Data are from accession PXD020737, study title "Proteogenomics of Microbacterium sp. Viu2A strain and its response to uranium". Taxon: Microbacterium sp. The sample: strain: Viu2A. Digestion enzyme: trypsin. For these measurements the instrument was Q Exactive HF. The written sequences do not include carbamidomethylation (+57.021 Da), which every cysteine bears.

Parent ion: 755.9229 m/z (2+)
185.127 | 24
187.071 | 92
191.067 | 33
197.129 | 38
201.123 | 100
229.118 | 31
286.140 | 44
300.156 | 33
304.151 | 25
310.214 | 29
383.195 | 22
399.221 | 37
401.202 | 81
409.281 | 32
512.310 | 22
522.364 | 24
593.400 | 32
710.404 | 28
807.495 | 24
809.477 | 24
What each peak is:
mz,ion
191.067,y2 +GD
304.151,y3 +L
187.071,b2 +DA
300.156,b3 +L
401.202,b4 +T
710.404,b7 +PVL
809.477,b8 +V
286.140,y3-H2O
383.195,b4-H2O
185.127,int(AL)
197.129,int(PV)
201.123,int(DL-CO)
229.118,int(DL)
310.214,int(PVL)
399.221,int(LAVD)
409.281,int(PVLV)
522.364,int(PVLVL)
593.400,int(PVLVLA)
Rank 1: DALTPVLVLAVDLGD
Match confidence: 0.99
Precursor error: +1.5 ppm
Matched intensity: 94%
Bonds covered: 7 of 14
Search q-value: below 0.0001
Order not fixed by the main ion series: D1-A2, P5-L7, L9-D12, G14-D15